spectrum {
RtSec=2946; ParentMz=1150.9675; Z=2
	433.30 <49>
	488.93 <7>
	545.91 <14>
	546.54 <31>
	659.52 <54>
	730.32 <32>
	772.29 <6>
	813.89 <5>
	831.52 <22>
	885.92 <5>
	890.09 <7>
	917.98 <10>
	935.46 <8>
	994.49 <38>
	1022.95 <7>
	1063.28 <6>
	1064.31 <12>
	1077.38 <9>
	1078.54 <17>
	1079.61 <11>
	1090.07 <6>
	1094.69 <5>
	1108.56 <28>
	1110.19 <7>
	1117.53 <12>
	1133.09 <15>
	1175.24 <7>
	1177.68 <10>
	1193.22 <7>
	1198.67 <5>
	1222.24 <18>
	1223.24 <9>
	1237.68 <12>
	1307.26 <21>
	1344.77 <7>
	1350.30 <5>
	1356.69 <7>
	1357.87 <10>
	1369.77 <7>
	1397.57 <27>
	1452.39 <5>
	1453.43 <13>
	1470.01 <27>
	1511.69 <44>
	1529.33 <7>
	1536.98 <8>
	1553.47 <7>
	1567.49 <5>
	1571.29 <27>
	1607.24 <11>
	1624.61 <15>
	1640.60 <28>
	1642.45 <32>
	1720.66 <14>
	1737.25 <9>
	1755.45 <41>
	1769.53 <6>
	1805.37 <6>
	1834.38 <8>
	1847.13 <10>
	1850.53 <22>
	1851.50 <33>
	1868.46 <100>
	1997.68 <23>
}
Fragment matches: 1868.46 (b15), 659.52 (y5), 433.30 (y3), 1511.69 (y12), 1755.45 (b14), 994.49 (y8), 1642.45 (b13), 730.32 (y6), 546.54 (y4), 1108.56 (y9), 1640.60 (y13), 1571.29 (b12), 1397.57 (y11), 1997.68 (b16), 831.52 (y7), 1850.53 (b15-H2O), 1307.26 (b10), 1624.61 (b13-H2O), 1453.43 (b11-NH3), 1064.31 (b8), 1237.68 (y10), 1175.24 (b9-H2O), 1553.47 (b12-H2O), 1193.22 (b9), 1769.53 (y14), 772.29 (b6-H2O), 1452.39 (b11-H2O)
Putative peptide: DWDDEENC[Carbamidomethyl]ENYTALIEER
Match confidence: 0.99
Modified residues: carbamidomethylation on C8
Formula: C95H137N25O40S
Mass error: +1.3 ppm
Share of listed intensity explained: 66%
Bond coverage: 13 of 17
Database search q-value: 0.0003
Species: Mus musculus
Measured neutral mass: 2299.920 Da
Stretches of unproven order: D1-D4, E17-R18

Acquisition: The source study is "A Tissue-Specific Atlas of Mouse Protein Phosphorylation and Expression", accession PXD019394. The sample derives from Mus musculus. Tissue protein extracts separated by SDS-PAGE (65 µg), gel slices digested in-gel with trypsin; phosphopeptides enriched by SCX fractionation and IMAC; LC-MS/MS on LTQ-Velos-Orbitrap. Recorded for this sample: run type: fraction series; material: testis; extract: phosphopeptides, SCX-IMAC enrichment; fraction: 6. The peptides result from digestion with trypsin. Dissociation method: CID. Fragments were measured at unit resolution, so match them within 0.5 m/z.